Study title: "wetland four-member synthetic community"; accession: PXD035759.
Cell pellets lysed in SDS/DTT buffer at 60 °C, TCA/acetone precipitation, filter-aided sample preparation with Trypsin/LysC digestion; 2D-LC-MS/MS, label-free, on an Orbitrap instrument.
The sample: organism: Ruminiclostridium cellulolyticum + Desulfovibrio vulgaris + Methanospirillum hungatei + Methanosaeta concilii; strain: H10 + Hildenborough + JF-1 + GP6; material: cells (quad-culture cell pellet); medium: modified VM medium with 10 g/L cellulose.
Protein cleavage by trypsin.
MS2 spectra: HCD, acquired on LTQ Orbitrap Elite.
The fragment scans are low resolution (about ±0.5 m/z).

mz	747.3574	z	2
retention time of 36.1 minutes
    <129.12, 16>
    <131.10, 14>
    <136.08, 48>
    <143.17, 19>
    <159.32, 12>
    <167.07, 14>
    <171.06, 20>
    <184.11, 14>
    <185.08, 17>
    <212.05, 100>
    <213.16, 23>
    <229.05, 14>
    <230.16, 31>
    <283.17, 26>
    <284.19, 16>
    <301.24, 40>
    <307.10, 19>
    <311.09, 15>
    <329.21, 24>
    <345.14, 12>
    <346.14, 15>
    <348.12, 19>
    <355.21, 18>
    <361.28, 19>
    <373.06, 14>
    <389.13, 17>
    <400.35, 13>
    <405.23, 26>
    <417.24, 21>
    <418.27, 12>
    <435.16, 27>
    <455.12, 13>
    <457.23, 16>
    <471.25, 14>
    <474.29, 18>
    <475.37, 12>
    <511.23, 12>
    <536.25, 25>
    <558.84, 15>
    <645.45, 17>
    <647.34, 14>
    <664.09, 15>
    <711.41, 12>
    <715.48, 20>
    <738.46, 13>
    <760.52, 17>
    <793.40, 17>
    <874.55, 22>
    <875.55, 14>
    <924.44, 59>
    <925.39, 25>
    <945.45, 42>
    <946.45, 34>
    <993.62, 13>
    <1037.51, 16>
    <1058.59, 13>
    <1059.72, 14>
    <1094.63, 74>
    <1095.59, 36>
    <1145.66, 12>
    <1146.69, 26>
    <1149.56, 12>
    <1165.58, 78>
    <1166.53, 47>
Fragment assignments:
348.12: y3 +SNK
405.23: y4 +G
536.25: y5 +M
793.40: y7 +EQ
924.44: y8 +M
1037.51: y9 +I
1094.63: y10 +G
1165.58: y11 +A
230.16: b3 +ASA
329.21: b4 +V
400.35: b5 +A
457.23: b6 +G
1146.69: b12
129.12: y1-18
647.34: y6-17
212.05: b3-18
131.10: a2
301.24: a4
738.46: p-18(2+)
925.39: y8 13C
1095.59: y10 13C
1166.53: y11 13C
Putative IDs:
* ASAVAGIMEQMGSNK (almost certain)
Chemical formula: C60H104N18O22S2; Bond coverage: 9 of 14; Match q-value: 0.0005; Source protein: Magnesium transporter MgtE intracellular domain-containing protein (Ccel_2046, B8I3P9); Taxon: Ruminiclostridium cellulolyticum; Measured neutral mass: 1492.700 Da; Termini: one end was not made by the enzyme; Residues whose order the peaks leave open: A1-A3, E9-Q10, S13-K15